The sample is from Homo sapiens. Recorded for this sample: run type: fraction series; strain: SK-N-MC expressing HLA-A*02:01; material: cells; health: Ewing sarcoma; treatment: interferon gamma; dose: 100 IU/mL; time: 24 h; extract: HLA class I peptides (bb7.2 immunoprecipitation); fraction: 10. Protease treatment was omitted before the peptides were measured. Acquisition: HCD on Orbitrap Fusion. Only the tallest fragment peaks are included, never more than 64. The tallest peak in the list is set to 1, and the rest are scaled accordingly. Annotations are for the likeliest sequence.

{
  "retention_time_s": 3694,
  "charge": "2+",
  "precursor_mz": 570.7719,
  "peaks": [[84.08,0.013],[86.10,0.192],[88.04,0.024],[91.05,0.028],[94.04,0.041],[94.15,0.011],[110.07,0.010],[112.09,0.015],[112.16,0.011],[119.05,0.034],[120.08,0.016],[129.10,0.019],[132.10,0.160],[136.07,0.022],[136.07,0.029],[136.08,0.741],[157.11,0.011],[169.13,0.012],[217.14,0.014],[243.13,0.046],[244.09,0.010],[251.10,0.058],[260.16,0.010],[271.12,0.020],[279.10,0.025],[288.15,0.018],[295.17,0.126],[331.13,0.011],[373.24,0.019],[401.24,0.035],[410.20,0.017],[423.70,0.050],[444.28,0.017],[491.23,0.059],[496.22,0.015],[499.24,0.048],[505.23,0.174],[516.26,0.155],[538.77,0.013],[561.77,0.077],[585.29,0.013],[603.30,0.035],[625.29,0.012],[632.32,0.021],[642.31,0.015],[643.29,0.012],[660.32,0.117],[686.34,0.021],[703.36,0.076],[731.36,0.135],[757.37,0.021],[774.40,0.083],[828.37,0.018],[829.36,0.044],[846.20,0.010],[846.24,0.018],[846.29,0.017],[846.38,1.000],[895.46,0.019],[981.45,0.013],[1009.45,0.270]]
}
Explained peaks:
- 132.10: y1 +L
- 295.17: y2 +Y
- 410.20: y3 +D
- 625.29: y6 +SGA
- 288.15: b2 +RM
- 401.24: b3 +L
- 516.26: b4 +D
- 603.30: b5 +S
- 660.32: b6 +G
- 731.36: b7 +A
- 846.38: b8 +D
- 423.70: b8 2+
- 1009.45: b9 +Y
- 505.23: b9 2+
- 271.12: b2-NH3
- 499.24: b4-NH3
- 585.29: b5-H2O
- 642.31: b6-H2O
- 643.29: b6-NH3
- 828.37: b8-H2O
- 829.36: b8-NH3
- 496.22: b9-H2O 2+
- 260.16: a2
- 373.24: a3
- 632.32: a6
- 703.36: a7
- 981.45: a9
- 561.77: parent-H2O 2+
- 244.09: internal-GAD
- 251.10: internal-DY-CO
- 279.10: internal-DY
- 331.13: internal-DSGA
- 86.10: immonium L/I
- 88.04: immonium D
- 112.09: immonium R-NH3
- 136.08: immonium Y
Proposed peptide: RMLDSGADYL, confident
Modified residues: none | Chemical formula: C48H77N13O17S | Precursor mass error: +1.0 ppm | Cleavages seen: 8 of 9 | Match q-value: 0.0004 | From protein: Ribulose-phosphate 3-epimerase (RPE, Q96AT9) | Position in protein: 25-34 | Protein's organism: Homo sapiens | Precursor neutral mass: 1139.529 Da